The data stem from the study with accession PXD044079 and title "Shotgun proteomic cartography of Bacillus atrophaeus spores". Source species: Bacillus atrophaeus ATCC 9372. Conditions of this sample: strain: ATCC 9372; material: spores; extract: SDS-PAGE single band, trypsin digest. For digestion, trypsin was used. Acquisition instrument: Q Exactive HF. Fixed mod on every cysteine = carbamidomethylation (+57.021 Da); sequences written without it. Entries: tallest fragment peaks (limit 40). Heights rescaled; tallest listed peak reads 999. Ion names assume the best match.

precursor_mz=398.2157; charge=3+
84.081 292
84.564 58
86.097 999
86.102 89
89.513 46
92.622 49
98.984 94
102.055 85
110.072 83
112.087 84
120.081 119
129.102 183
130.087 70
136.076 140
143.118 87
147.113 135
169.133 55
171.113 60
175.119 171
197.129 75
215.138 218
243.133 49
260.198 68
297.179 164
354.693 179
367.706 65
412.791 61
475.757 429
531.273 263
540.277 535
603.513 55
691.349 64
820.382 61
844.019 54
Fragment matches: {"175.12": "y_1", "297.18": "y_4^2", "354.69": "y_5^2", "475.76": "y_7^2", "540.28": "y_8^2", "243.13": "b_2", "691.35": "y_5-17", "531.27": "y_8-18^2", "215.14": "a_2", "86.10": "L/I immonium", "102.06": "E immonium", "112.09": "R-17 immonium", "136.08": "Y immonium"}
What it could be:
  IELEDRVYR - 99%
Mods: none | Formula: C52H85N15O17 | Bonds covered: 5 of 8 | Protein: Protein-arginine kinase (mcsB, A0ABM5M3K4) | Location: 264-272 | Protein's organism: Bacillus atrophaeus | Precursor neutral mass: 1191.625 Da